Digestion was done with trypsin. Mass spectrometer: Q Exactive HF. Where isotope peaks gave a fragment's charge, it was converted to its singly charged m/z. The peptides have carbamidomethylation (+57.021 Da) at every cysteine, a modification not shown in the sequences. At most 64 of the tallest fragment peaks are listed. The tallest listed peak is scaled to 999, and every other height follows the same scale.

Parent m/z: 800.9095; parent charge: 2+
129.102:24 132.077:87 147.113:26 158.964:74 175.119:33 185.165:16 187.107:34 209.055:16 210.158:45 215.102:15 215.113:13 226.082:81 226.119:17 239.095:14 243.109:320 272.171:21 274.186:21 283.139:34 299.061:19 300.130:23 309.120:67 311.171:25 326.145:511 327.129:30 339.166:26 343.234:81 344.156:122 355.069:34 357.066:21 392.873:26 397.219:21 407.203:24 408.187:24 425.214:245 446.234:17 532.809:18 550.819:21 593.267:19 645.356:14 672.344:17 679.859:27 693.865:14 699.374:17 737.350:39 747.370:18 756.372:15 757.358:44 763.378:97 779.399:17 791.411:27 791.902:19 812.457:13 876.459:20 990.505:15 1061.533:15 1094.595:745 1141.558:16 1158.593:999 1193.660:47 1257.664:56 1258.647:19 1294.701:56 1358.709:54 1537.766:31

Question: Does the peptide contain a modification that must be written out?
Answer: Yes, the peptide bears oxidation on M11.

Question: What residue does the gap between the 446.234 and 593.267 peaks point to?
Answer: The difference is 147.033, which corresponds to methionine (M) with oxidation, residue mass 147.035.

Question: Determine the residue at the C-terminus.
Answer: Arginine, R.

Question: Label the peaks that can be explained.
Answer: 175.119 [y(1)+]; 272.171 [y(2)+]; 446.234 [y(4)+]; 593.267 [y(5)+]; 763.378 [y(7)+]; 876.459 [y(8)+]; 990.505 [y(9)+]; 1061.533 [y(10)+]; 1158.593 [y(11)+]; 1257.664 [y(12)+]; 1358.709 [y(13)+]; 679.859 [y(13)++]; 243.109 [b(2)+]; 344.156 [b(3)+]; 699.374 [y(7)-CH4SO+]; 812.457 [y(8)-CH4SO+]; 1094.595 [y(11)-CH4SO+]; 1141.558 [y(11)-NH3+]; 1193.660 [y(12)-CH4SO+]; 226.082 [b(2)-NH3+]; 326.145 [b(3)-H2O+]; 327.129 [b(3)-NH3+]; 425.214 [b(4)-H2O+]; 215.113 [a(2)+]; 791.902 [parent-H2O++]; 283.139 [internal PAN]

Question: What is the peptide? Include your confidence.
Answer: NQTVPANIGIM[Oxidation]SSPR, 0.99

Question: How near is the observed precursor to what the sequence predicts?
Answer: Calculated m/z: 800.9092; error: +0.3 ppm.

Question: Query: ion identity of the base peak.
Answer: The peak at m/z 1158.593 comes from y(11)+, that is, the last 11 residues (PANIGIMSSPR), charge 1+.

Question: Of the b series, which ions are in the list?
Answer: b2 and b3.

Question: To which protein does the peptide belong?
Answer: Uncharacterized protein (NVIE_013950, A0A060HK17), residues 80 to 94.